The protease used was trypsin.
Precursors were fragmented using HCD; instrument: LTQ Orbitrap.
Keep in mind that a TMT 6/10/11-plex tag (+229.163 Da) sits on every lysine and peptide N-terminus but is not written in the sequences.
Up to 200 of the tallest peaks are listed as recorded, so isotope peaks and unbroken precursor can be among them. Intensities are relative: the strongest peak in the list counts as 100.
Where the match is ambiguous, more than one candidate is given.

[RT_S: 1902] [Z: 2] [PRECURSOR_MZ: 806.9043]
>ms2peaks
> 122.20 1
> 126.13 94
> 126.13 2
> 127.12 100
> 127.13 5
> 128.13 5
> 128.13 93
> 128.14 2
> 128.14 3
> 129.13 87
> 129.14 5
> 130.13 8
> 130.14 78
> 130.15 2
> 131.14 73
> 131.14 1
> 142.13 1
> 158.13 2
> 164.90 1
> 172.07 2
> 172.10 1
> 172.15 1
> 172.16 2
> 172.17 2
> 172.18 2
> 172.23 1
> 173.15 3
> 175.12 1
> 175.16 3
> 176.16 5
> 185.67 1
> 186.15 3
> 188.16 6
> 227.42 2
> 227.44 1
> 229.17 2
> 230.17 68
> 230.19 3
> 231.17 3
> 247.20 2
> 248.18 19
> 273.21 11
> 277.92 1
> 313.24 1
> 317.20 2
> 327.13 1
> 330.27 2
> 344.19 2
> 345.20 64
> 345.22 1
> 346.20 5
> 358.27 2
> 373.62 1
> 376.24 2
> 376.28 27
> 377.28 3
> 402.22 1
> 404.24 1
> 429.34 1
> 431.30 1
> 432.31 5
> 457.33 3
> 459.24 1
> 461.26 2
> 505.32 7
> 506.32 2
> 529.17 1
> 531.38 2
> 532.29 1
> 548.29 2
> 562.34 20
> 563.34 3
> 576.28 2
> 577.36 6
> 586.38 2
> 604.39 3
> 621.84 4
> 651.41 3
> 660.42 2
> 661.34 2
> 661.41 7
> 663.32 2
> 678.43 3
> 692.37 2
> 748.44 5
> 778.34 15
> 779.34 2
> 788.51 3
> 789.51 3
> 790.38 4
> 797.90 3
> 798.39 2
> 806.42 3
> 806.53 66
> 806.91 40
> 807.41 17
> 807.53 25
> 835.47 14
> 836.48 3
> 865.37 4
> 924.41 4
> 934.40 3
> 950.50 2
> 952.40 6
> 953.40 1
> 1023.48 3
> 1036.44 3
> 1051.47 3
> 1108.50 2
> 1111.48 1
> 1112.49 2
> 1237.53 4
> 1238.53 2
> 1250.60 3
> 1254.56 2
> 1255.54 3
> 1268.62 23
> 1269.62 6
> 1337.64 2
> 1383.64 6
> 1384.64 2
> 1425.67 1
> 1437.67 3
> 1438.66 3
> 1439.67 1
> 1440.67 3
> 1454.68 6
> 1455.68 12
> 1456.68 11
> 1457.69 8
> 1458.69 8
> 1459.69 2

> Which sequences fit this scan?
  N(deam)GSSSDSSVGEK (almost certain)

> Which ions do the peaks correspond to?
126.13: reporter, 126.13: reporter, 127.12: reporter, 127.13: reporter, 128.13: reporter, 128.13: reporter, 128.14: reporter, 128.14: reporter, 129.13: reporter, 129.14: reporter, 130.13: reporter, 130.14: reporter, 130.15: reporter, 131.14: reporter, 131.14: reporter, 230.17: whole tag, 231.17: whole tag isotope, 317.20: a(1), 345.20: b(1), 346.20: b(1) isotope, 358.27: y(1)-H2O, 376.28: y(1), 377.28: y(1) isotope, 402.22: b(2), 461.26: a(3), 505.32: y(2), 506.32: y(2) isotope, 548.29: a(4), 562.34: y(3), 563.34: y(3) isotope, 576.28: b(4), 661.41: y(4), 663.32: b(5), 748.44: y(5), 778.34: b(6), 779.34: b(6) isotope, 797.90: precursor-H2O 2+, 798.39: precursor-H2O 2+ isotope, 806.91: precursor 2+, 807.41: precursor 2+ isotope, 835.47: y(6), 836.48: y(6) isotope, 865.37: b(7), 924.41: a(8), 934.40: b(8)-H2O, 950.50: y(7), 952.40: b(8), 953.40: b(8) isotope, 1023.48: a(9), 1051.47: b(9), 1108.50: b(10), 1237.53: b(11), 1238.53: b(11) isotope, 1250.60: y(11)-H2O, 1268.62: y(11), 1269.62: y(11) isotope

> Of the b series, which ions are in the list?
b1, b2, b4, b5, b6, b7, b8, b9, b10 and b11.

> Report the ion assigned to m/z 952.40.
At m/z 952.40 the ion is b(8), which denotes the first 8 residues (NGSSSDSS), charge 1+.

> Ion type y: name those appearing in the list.
y1, y2, y3, y4, y5, y6, y7 and y11.